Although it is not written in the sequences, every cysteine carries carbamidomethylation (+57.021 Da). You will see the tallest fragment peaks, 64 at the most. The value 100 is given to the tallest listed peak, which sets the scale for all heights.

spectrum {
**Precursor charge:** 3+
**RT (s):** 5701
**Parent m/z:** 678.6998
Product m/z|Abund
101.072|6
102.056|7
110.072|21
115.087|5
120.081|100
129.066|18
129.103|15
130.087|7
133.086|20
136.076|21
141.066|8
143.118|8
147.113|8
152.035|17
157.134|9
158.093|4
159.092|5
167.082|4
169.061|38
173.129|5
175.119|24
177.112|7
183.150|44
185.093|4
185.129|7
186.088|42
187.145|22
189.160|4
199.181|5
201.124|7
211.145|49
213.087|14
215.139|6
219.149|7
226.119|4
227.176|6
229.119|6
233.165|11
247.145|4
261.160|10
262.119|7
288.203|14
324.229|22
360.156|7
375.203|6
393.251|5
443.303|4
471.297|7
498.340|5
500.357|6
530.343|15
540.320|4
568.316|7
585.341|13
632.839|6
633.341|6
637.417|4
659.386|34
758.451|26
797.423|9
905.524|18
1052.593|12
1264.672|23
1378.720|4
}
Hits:
- GQPIIFNPDFFVEK(gg)LR	99%
Monoisotopic mass: 2033.0734 Da
Mass error: +2.0 ppm
Explained intensity: 70%
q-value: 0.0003
From protein: Rho GTPase-activating protein 19 (ARHGAP19, Q14CB8)
Protein positions: 35-50
Protein's organism: Homo sapiens
Neutral mass: 2033.078 Da
Order not fixed by the main ion series: G1-Q2, P3-F6, P8-D9
Fragment assignments: 101.072 [Q immonium], 102.056 [E immonium], 120.081 [F immonium], 158.093 [a2], 169.061 [b2-NH3], 175.119 [y1], 183.150 [int PI-CO], 185.093 [int PD-CO], 186.088 [b2], 199.181 [int II-CO], 201.124 [int VE-CO], 211.145 [int PI], 213.087 [int PD], 219.149 [int FV-CO], 226.119 [int QP], 227.176 [int II], 229.119 [int VE], 233.165 [int IF-CO], 247.145 [int FV], 261.160 [int IF], 262.119 [int FN], 288.203 [y2], 324.229 [int PII], 360.156 [int PDF], 375.203 [int IFN], 471.297 [int PIIF], 530.343 [y3], 585.341 [int PIIFN], 632.839 [y9^2], 633.341 [y9^2+i], 659.386 [y4], 758.451 [y5], 905.524 [y6], 1052.593 [y7], 1264.672 [y9], 1378.720 [y10]

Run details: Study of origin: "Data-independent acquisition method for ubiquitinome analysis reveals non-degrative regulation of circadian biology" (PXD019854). Sample organism: Homo sapiens. Conditions of this sample: strain: U2OS; material: cells; treatment: MG132 (proteasome inhibitor); dose: 10 µM; time: 4 h; medium: DMEM with 10% fetal bovine serum; extract: diGly (K-ε-GG) antibody enrichment; fraction: pool P2. Digestion of the proteins employed trypsin. Spectra were acquired by HCD fragmentation; the instrument was Q Exactive.